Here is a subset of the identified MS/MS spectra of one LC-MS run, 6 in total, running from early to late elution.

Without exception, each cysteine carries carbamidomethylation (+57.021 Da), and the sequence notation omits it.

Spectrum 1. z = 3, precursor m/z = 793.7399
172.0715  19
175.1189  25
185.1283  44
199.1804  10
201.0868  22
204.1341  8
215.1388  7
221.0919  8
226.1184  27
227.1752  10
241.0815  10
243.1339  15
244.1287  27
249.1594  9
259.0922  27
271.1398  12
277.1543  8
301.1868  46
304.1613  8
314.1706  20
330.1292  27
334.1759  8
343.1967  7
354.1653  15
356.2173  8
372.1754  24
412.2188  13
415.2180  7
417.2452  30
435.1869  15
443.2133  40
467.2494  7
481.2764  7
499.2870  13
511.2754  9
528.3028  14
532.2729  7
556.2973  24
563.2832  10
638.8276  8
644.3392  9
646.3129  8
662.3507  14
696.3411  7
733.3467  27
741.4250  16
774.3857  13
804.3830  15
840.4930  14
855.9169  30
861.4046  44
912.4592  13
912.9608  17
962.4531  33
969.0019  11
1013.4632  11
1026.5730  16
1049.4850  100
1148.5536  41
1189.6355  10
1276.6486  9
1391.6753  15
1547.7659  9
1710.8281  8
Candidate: LAEELIYGVDKVSTGASNDIER, probability 0.99
Mods: none; Bonds covered: 19 of 21; Protein's organism: Aliivibrio salmonicida; Residues the ladder does not order: L1-A2, G8-V9
Annotation:
- 1049.4850: y10
- 861.4046: y8
- 185.1283: b2
- 1148.5536: y11
- 443.2133: b4
- 962.4531: y9
- 855.9169: y16^2
- 417.2452: y3
- 244.1287: internal DK
- 733.3467: y6
- 330.1292: internal AEE
- 259.0922: internal EE
- 175.1189: y1
- 372.1754: internal EEL
- 556.2973: b5
- 201.0868: internal AE
- 314.1706: b3
- 912.9608: y17^2 M+1
- 243.1339: internal EL
- 804.3830: y7
- 435.1869: internal YGVD
- 354.1653: internal EEL-18
- 1391.6753: y13
- 528.3028: a5
- 774.3857: y15^2
- 912.4592: y17^2
- 969.0019: y18^2
- 199.1804: internal LI-28
- 227.1752: internal LI
- 241.0815: internal EE-18
- 249.1594: internal IY-28
- 1276.6486: y12
- 1547.7659: y15
- 221.0919: internal YG
- 334.1759: internal IYG
- 638.8276: y12^2
- 356.2173: internal ELI
- 1710.8281: y16
- 277.1543: internal IY
- 646.3129: y5
- 304.1613: y2
- 696.3411: y13^2
- 343.1967: internal VDK
- 215.1388: internal EL-28
- 415.2180: a4
- 532.2729: y4

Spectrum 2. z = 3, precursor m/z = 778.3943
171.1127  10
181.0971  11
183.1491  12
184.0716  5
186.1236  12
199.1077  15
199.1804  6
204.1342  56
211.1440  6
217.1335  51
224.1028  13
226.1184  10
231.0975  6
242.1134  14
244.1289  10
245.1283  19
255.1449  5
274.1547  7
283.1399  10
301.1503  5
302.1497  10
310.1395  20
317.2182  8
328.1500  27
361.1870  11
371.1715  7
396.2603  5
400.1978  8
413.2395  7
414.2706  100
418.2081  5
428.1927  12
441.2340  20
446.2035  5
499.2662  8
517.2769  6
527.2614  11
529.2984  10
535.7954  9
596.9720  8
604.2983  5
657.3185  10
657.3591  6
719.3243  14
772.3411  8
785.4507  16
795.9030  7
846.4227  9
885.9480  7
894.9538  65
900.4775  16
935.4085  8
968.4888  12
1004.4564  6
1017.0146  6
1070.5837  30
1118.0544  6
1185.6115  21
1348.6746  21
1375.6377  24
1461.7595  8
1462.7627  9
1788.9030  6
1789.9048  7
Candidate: VGSGPFPTELYDGLDKQDPIGK, probability 0.99
Mods: none; Bonds covered: 17 of 21; Protein's organism: Aliivibrio salmonicida; Residues the ladder does not order: V1-S3, G13-L14, G21-K22
Annotation:
- 414.2706: y4
- 894.9538: y16^2
- 204.1342: y2
- 217.1335: internal PF-28
- 1070.5837: y10
- 328.1500: internal PTE
- 1185.6115: y11
- 1348.6746: y12
- 441.2340: internal PTEL
- 310.1395: internal PTE-18
- 245.1283: internal PF
- 900.4775: y8
- 785.4507: y7
- 199.1077: internal PT
- 242.1134: internal SGP
- 719.3243: internal PTELYD
- 224.1028: internal SGP-18
- 183.1491: internal PI-28
- 968.4888: y17^2
- 186.1236: y2-18
- 527.2614: b6-18
- 181.0971: internal PT-18
- 171.1127: internal GL
- 302.1497: internal GPF
- 244.1289: b3
- 529.2984: y5
- 283.1399: b4-18
- 226.1184: b3-18
- 846.4227: y15^2
- 535.7954: y10^2
- 1462.7627: y13 M+1
- 1461.7595: y13
- 317.2182: y3
- 1789.9048: y16 M+1
- 885.9480: y16-18^2
- 795.9030: y14^2
- 211.1440: internal PI
- 1017.0146: y18^2
- 1788.9030: y16
- 657.3591: y6
- 231.0975: internal TE
- 301.1503: b4
- 396.2603: y4-18
- 604.2983: internal PTELY

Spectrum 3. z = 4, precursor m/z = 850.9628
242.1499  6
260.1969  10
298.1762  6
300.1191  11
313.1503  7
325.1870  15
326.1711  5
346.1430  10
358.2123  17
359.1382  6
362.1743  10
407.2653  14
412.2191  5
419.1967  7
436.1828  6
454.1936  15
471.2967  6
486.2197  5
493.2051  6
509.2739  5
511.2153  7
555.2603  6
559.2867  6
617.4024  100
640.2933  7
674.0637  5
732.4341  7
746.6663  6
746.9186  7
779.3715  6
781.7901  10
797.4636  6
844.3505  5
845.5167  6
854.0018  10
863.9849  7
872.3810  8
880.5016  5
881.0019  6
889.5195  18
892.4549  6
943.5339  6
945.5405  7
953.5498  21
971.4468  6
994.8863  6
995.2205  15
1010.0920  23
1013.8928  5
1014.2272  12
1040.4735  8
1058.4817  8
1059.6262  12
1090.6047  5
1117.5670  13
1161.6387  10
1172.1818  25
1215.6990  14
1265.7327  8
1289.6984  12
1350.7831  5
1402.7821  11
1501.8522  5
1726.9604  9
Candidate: TLM(+15.99)GPGPSDVSPQVLQALSRPTIGHLDPLFIK, probability 0.99
Mods: oxidation on M3; Bonds covered: 18 of 31; Protein's organism: Aliivibrio salmonicida; Residues the ladder does not order: T1-M3, P5-G6, P7-D9, P12-Q13, S19-R20, P21-H25, P28-L29, I31-K32
Annotation:
- 617.4024: y5
- 1172.1818: y21^2
- 1010.0920: y18^2
- 953.5498: y17^2
- 889.5195: y16^2
- 358.2123: internal PLF
- 325.1870: internal PQV
- 454.1936: internal PGPSD
- 995.2205: y28^3 M+1
- 1215.6990: y22^2
- 407.2653: y3
- 1059.6262: y19^2
- 1014.2272: y29^3 M+1
- 300.1191: internal PSD
- 781.7901: y21^3
- 260.1969: y2
- 854.0018: y15^2
- 362.1743: b3
- 1040.4735: b11-18
- 872.3810: b9
- 1058.4817: b11
- 732.4341: y6
- 419.1967: b4
- 313.1503: internal SPQ
- 994.8863: y28^3
- 471.2967: internal PLFI
- 298.1762: b3-64
- 797.4636: y14^2
- 881.0019: y16-17^2
- 555.2603: b6-18
- 943.5339: y26^3
- 971.4468: b10
- 845.5167: y7
- 359.1382: internal M(+15.99)GPG
- 242.1499: internal LQ
- 486.2197: internal PSDVS
- 509.2739: b6-64
- 326.1711: internal LDP
- 412.2191: internal VSPQ
- 1013.8928: y29^3
- 1350.7831: y12

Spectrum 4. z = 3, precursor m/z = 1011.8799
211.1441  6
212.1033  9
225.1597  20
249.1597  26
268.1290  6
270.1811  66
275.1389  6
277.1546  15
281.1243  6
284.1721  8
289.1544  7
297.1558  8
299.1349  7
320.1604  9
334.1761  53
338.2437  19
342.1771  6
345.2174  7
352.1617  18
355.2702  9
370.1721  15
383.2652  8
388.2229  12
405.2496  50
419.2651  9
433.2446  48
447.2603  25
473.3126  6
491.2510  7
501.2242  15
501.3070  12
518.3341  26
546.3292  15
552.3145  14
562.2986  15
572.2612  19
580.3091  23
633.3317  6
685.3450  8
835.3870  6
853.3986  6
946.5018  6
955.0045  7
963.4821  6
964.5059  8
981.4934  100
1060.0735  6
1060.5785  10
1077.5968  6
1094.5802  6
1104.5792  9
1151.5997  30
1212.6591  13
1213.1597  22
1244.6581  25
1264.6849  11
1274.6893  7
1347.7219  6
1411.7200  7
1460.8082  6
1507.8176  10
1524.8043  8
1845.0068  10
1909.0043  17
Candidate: VGLYIPGGSAPLPSTVLM(+15.99)LGIPAQIAGCHK, probability 0.99
Mods: oxidation on M18; Bonds covered: 15 of 29; Protein's organism: Aliivibrio salmonicida; Residues the ladder does not order: V1-L3, P6-A10, P11-L12, P13-V16, P22-Q24, G27-C28, H29-K30
Annotation:
- 981.4934: y9
- 270.1811: b3
- 334.1761: internal GLY
- 405.2496: a4
- 433.2446: b4
- 1151.5997: y11
- 518.3341: a5
- 249.1597: internal LY-28
- 447.2603: internal GLYI
- 1244.6581: y25^2
- 1213.1597: y25-64^2 M+1
- 572.2612: y5
- 1909.0043: y18
- 277.1546: internal LY
- 370.1721: internal PGGSA
- 501.2242: y4
- 546.3292: b5
- 1212.6591: y25-64^2
- 1264.6849: y12
- 1060.5785: y20^2 M+1
- 1845.0068: y18-64
- 212.1033: internal PGG
- 685.3450: y6
- 1524.8043: y14
- 284.1721: y2
- 297.1558: internal PAQ
- 491.2510: y9^2
- 1411.7200: y13
- 955.0045: y18^2
- 299.1349: internal PGGS
- 1347.7219: y13-64
- 1094.5802: y10
- 1060.0735: y20^2
- 1460.8082: y14-64
- 211.1441: internal IP
- 946.5018: y18-17^2

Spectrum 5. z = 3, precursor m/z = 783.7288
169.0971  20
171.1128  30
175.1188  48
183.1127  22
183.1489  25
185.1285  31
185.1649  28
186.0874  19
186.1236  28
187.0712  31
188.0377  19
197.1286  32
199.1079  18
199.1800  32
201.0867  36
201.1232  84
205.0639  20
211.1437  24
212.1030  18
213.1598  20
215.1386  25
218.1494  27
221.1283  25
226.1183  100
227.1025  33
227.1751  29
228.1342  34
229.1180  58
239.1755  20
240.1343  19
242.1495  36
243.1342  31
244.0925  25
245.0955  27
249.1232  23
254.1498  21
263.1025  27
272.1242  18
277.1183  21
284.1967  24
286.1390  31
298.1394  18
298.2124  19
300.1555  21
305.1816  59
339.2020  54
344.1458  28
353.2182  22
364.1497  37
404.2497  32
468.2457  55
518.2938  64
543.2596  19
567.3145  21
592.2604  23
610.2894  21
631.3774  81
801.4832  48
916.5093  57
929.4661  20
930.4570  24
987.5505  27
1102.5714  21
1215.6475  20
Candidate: GM(+15.99)PQIEVTFDLDADGILNVSAK, probability 0.99
Mods: oxidation on M2; Bonds covered: 12 of 21; Protein's organism: Aliivibrio salmonicida; Residues the ladder does not order: G1-M2, P3-I5, E6-D10, G15-I16, A21-K22
Annotation:
- 201.1232: y2-17
- 631.3774: y6
- 518.2938: y5
- 305.1816: y3
- 916.5093: y9
- 468.2457: internal PQIE
- 339.2020: internal PQI
- 801.4832: y8
- 364.1497: internal TFD
- 404.2497: y4
- 286.1390: internal DGI
- 344.1458: internal DLD
- 987.5505: y10
- 218.1494: y2
- 244.0925: internal ADG
- 284.1967: internal GIL
- 1102.5714: y11
- 300.1555: internal LDA
- 567.3145: internal PQIEV
- 205.0639: b2
- 1215.6475: y12
- 543.2596: b5

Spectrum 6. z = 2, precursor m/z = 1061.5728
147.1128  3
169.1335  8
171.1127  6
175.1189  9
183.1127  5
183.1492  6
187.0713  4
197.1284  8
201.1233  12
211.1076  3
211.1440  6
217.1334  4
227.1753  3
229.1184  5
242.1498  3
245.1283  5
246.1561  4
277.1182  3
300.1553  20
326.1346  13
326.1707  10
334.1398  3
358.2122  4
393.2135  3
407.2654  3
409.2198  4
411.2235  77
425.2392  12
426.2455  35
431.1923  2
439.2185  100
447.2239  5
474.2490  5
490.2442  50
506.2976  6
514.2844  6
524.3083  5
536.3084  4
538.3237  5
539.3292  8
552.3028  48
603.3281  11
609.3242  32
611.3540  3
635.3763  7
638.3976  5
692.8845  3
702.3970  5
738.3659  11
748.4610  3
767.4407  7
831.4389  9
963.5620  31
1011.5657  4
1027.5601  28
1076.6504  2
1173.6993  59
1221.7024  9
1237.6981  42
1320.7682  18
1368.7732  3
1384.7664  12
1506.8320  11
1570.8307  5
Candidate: (-17.03)-QVDILGEFPLPVEVIPM(+15.99)AR, probability 0.90
Mods: cyclisation to pyroglutamate on the N-terminus and oxidation on M17; Bonds covered: 14 of 18; Protein's organism: Aliivibrio salmonicida; Residues the ladder does not order: Q1-V2, P9-L10, P11-V12, P16-M17
Annotation:
- 439.2185: b4
- 411.2235: a4
- 1173.6993: y11-64
- 490.2442: y4
- 552.3028: b5
- 1237.6981: y11
- 426.2455: y4-64
- 609.3242: b6
- 963.5620: y9-64
- 1027.5601: y9
- 300.1553: internal LGE
- 1320.7682: y12-64
- 326.1346: b3
- 425.2392: internal PVEV
- 201.1233: internal DI-28
- 1384.7664: y12
- 603.3281: y5
- 1506.8320: y14-64
- 738.3659: b7
- 326.1707: internal PVE
- 831.4389: y7
- 175.1189: y1
- 539.3292: y5-64
- 169.1335: internal PV-28
- 197.1284: internal PV
- 635.3763: internal PLPVEV
- 767.4407: y7-64
- 183.1492: internal PL-28
- 211.1440: internal PL
- 514.2844: y9^2
- 171.1127: internal LG
- 1570.8307: y14
- 538.3237: internal PVEVI
- 245.1283: internal FP
- 229.1184: internal DI
- 702.3970: y6
- 638.3976: y6-64
- 447.2239: internal LGEF
- 524.3083: a5
- 183.1127: a2
- 358.2122: internal FPL
- 187.0713: internal GE
- 246.1561: y2
- 536.3084: internal PLPVE
- 217.1334: internal FP-28
- 407.2654: internal PLPV
- 211.1076: b2
- 227.1753: internal IL
- 334.1398: internal GEF
- 277.1182: internal EF
- 692.8845: y12^2
- 1076.6504: y10-64
- 431.1923: internal GEFP

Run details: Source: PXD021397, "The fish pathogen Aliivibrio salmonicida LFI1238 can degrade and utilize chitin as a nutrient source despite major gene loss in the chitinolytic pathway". The analysed material came from Aliivibrio salmonicida LFI1238. Conditions of this sample: strain: LFI1238; medium: minimal medium with 1% beta-chitin as sole carbon source; time: mid-exponential phase. Protein cleavage by trypsin. Measured on Q Exactive (HCD).